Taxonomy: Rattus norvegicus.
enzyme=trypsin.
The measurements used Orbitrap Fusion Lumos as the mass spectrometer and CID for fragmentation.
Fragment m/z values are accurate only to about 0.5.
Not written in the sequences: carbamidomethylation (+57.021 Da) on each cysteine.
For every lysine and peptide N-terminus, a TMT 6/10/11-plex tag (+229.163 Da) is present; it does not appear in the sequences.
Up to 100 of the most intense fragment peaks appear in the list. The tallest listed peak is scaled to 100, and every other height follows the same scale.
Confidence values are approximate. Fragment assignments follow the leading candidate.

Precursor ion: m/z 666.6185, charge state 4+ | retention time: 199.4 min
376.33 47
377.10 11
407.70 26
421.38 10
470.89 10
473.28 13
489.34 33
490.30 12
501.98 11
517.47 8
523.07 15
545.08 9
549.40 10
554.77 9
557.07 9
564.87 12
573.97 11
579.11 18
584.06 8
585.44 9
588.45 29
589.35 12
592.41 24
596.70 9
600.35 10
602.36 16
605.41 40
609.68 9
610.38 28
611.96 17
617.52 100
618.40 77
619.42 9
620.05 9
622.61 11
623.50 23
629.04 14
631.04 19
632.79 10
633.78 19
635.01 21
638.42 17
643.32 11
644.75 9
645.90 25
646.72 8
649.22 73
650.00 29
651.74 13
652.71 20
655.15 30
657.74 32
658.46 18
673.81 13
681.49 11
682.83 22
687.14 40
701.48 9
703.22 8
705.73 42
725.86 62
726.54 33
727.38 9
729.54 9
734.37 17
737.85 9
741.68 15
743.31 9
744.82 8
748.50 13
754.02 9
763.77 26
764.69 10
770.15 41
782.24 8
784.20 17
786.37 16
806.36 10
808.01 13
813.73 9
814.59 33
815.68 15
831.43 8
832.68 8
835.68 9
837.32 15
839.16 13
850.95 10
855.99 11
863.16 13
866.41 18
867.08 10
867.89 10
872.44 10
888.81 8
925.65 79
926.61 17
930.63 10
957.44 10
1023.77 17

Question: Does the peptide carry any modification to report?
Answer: No, there is none to report.

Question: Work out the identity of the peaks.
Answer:
y1 376.33
y2 489.34
b3 605.41
b14+++ 617.52
y3 618.40
y3 iso1 619.42
b9++ 658.46
y16+++ 687.14
b17+++ or y17+++ 725.86
y11++ 748.50
b11++ 784.20
y5 814.59
y5 iso1 815.68
b14++ 925.65
b16++ 1023.77

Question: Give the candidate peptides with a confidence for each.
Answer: IFDVHVIDFHNPADPVEIK
How sure: 99%

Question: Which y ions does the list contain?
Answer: y1, y2, y3, y5, y11 and y16.